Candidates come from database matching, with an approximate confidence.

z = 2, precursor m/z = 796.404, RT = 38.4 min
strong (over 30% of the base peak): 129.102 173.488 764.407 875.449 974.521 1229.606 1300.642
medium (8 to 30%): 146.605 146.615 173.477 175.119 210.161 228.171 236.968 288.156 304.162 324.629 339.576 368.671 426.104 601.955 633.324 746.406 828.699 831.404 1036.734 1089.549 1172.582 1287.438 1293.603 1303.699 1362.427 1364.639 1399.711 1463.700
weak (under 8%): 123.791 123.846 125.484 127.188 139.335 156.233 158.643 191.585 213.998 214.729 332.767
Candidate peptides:
1) KVAGM[+15.9949]DVELTVEER - 0.99
PTMs: oxidation on M5
Calculated monoisotopic mass: 1590.7923 Da
Bonds covered: 10 of 13
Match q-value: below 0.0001
From protein: 14-3-3 protein epsilon (YWHAE, P62258)
Protein positions: 29-42
Organism: Homo sapiens
Neutral mass: 1590.793 Da
Order not shown by the fragments: G4-M5, T10-E12
Interpreted peaks: y1 (175.119), b2-H2O (210.161), b2 (228.171), y2 (304.162), y5 (633.324), y6 (746.406), precursor-CH4SO++ (764.407), y7 (875.449), y8 (974.521), y9 (1089.549), y10-CH4SO (1172.582), y11-CH4SO (1229.606), y11 (1293.603), y12-CH4SO (1300.642), y12 (1364.639), y13-CH4SO (1399.711), y13 (1463.700)

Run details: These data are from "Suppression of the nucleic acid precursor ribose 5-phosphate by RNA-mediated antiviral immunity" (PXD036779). Sample: Homo sapiens. Digestion was done with trypsin. For these measurements the instrument was Orbitrap Fusion.